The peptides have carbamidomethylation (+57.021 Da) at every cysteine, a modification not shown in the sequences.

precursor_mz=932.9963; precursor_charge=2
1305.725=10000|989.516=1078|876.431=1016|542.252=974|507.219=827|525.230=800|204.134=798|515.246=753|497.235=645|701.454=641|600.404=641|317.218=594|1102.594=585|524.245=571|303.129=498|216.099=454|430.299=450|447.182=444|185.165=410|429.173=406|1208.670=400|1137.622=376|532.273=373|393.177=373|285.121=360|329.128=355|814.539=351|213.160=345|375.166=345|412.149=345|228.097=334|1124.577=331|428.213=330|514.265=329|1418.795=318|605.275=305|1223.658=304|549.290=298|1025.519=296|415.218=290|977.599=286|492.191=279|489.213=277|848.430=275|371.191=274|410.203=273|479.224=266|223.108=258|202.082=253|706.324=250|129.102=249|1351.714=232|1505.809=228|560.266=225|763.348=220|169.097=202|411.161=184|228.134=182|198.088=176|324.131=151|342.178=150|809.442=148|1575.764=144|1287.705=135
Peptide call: GSTNSLPACYLTGLLLGK
Estimated confidence: almost certain
Modifications: only the fixed ones
Theoretical neutral mass: 1863.9764 Da
Error: +0.9 ppm
Explained intensity: 61%
Backbone bonds with an ion: 11 of 17
Protein: Large ribosomal subunit protein uL18 (rpl18p, A0A060HR24)
Protein positions: 71-88
Organism: Nitrososphaera viennensis
Precursor neutral mass: 1863.978 Da
Fragment annotation: 129.102: y1-H2O, 169.097: internal PA, 198.088: internal TN-H2O, 202.082: internal NS, 204.134: y2, 216.099: internal TN, 228.097: b3-H2O, 285.121: internal STN-H2O, 303.129: internal STN, 317.218: y3, 329.128: internal PAC, 429.173: b5-H2O, 430.299: y4, 447.182: b5, 492.191: internal PACY, 532.273: a6, 542.252: b6-H2O, 560.266: b6, 600.404: y6, 605.275: internal PACYL, 701.454: y7, 706.324: internal PACYLT, 814.539: y8, 977.599: y9, 1137.622: y10, 1208.670: y11, 1287.705: y12-H2O, 1305.725: y12, 1418.795: y13

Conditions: Source species: Nitrososphaera viennensis EN76. The sample: strain: EN76; material: cells; treatment: copper limitation (TETA chelator); time: 13 days; extract: TRIzol protein extract. Protease used: trypsin. The instrument was Q Exactive Plus. These are deconvoluted peaks, so an ion of higher charge, the precursor included, can appear at its 1+ m/z.